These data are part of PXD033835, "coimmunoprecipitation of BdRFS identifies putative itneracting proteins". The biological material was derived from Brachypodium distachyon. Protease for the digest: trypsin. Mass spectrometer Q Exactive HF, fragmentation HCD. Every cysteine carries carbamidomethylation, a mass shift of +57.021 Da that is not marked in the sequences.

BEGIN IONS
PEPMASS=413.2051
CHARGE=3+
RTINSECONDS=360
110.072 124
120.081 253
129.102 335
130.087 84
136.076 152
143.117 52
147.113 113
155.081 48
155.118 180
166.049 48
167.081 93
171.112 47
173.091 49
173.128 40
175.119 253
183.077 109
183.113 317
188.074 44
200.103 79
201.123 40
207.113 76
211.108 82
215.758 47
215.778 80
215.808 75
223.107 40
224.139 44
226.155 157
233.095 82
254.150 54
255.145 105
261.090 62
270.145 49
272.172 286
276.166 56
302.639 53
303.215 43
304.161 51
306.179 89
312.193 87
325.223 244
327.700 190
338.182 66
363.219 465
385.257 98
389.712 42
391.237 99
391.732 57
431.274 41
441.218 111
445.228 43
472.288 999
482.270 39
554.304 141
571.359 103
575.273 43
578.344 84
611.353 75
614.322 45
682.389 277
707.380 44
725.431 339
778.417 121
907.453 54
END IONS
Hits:
- AQMEAEFQRK	0.90
Modified residues: none | Calculated monoisotopic mass: 1236.5921 Da | Protein: V-type proton ATPase subunit G (LOC100843047, I1HGW3) | Position in protein: 51-60 | Organism: Brachypodium distachyon | Order not shown by the fragments: A1-Q2
Identified fragments: {"120.081": "immonium F", "129.102": "y1-18", "130.087": "y1-17", "147.113": "y1", "183.077": "b2-17", "200.103": "b2", "303.215": "y2", "389.712": "y6^2", "431.274": "y3", "445.228": "y7-18^2", "575.273": "y9-17^2", "578.344": "y4", "707.380": "y5", "778.417": "y6", "907.453": "y7"}